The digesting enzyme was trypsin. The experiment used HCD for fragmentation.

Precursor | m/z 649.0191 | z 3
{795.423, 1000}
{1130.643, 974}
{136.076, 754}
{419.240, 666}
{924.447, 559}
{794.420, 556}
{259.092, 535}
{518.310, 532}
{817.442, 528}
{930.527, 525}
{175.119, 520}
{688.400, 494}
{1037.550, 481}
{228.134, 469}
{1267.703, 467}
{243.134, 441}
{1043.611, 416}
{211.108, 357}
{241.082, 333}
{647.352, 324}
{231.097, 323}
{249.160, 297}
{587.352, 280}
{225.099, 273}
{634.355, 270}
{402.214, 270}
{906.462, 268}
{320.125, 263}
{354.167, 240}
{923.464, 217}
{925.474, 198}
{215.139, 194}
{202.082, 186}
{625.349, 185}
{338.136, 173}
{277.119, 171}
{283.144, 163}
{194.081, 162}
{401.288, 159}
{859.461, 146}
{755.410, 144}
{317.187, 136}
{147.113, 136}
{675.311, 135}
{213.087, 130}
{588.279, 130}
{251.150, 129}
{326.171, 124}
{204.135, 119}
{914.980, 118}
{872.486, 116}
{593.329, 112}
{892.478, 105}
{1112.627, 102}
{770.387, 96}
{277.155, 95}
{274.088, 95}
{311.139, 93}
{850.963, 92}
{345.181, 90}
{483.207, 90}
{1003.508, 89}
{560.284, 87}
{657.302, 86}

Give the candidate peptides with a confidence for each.
  VQSSYLHSLLETGELLR	99%

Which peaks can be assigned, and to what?
imm Y 136.08; y1 175.12; b2-NH3 211.11; b2 228.13; internal SSY-H2O 320.13; internal SSY 338.14; y3 401.29; y5 587.35; y11-H2O²⁺ 625.35; y11²⁺ 634.36; y6 688.40; y7 817.44; y15²⁺ 859.46; y16-NH3²⁺ 914.98; y8 930.53; y9 1043.61; y10-H2O 1112.63; y10 1130.64; y11 1267.70

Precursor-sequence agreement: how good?
Error +2.0 ppm vs. calculated m/z 649.0178.